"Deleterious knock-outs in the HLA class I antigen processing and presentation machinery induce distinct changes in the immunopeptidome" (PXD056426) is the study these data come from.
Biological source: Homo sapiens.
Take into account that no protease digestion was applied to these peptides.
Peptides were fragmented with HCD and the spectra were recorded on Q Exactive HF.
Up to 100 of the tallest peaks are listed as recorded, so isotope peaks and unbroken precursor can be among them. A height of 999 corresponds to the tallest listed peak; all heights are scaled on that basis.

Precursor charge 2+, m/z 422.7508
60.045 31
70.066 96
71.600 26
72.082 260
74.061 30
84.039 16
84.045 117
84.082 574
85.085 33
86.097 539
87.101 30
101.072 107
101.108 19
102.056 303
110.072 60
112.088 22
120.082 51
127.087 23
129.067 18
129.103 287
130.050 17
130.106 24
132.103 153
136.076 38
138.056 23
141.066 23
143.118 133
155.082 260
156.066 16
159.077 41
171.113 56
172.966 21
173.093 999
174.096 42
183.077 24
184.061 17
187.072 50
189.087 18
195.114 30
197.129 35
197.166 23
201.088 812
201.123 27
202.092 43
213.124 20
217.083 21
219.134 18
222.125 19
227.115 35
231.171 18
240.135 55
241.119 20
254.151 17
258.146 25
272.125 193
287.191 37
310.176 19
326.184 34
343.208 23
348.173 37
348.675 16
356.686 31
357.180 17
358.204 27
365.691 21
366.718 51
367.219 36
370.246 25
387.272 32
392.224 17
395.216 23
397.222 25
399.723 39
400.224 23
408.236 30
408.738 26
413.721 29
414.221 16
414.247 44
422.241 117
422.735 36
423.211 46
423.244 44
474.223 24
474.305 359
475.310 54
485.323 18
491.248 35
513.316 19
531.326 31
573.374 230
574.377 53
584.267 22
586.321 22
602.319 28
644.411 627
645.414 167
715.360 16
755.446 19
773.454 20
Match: AEAVSRVL
P(correct): 0.95
Modifications: none
Calculated monoisotopic mass: 843.4814 Da
Precursor mass error: +6.7 ppm
Bond coverage: 7 of 7
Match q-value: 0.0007
Stretches of unproven order: none
Peak identities: 60.045: Imm-S; 72.082: Imm-V; 84.045: Imm-E-H2O; 86.097: Imm-L/I; 87.101: Imm-L/I 13C; 102.056: Imm-E; 112.088: Imm-R-NH3; 132.103: y1; 143.118: int AV-CO; 171.113: int AV; 173.093: a2; 174.096: a2 13C; 183.077: b2-H2O; 201.088: b2; 202.092: b2 13C; 231.171: y2; 240.135: int AVS-H2O; 258.146: int AVS; 272.125: b3; 287.191: y5²⁺; 343.208: int VSR; 370.246: y3-NH3; 387.272: y3; 414.247: int AVSR; 474.305: y4; 475.310: y4 13C; 573.374: y5; 574.377: y5 13C; 644.411: y6; 645.414: y6 13C; 755.446: y7-H2O; 773.454: y7